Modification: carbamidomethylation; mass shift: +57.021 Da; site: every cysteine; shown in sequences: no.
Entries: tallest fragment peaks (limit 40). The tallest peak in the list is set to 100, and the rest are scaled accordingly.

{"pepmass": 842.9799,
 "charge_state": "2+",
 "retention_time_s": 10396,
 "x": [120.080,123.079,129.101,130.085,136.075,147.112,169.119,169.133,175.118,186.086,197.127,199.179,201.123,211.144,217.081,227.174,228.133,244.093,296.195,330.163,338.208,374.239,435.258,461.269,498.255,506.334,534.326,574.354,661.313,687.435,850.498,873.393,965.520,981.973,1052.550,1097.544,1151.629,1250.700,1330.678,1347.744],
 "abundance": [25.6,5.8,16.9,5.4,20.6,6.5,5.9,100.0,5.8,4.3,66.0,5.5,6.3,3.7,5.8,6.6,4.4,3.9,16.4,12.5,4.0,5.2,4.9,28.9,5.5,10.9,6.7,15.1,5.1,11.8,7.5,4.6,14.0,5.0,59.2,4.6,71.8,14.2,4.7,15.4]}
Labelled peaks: 129.101 y1-H2O, 130.085 y1-NH3, 136.075 imm. Y, 147.112 y1, 197.127 a2, 199.179 internal LI-CO, 201.123 internal LS, 211.144 internal IP, 227.174 internal LI, 228.133 internal NL, 296.195 internal PVV, 338.208 b3, 374.239 y3, 435.258 b4, 461.269 y4, 498.255 internal PVVSD, 506.334 a5, 534.326 b5, 574.354 y5, 661.313 internal PVVSDY, 687.435 y6, 850.498 y7, 965.520 y8, 1052.550 y9, 1151.629 y10, 1250.700 y11, 1347.744 y12
First choice: [Gln->pyro-Glu]-QLIPVVSDYLLSNLK
Est. probability: 0.99
Mods: cyclisation to pyroglutamate on the N-terminus | Molecular formula: C79H129N17O23 | Monoisotopic mass: 1683.9447 Da | Precursor error: +0.3 ppm | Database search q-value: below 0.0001 | Precursor neutral mass: 1683.945 Da

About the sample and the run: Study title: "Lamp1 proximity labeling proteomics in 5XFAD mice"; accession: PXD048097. The sample originates from Mus musculus. Experimental condition: treatment: proximity labeling with Lamp1 bait. The enzyme used for digestion was trypsin. MS2 spectra: HCD, acquired on Q Exactive.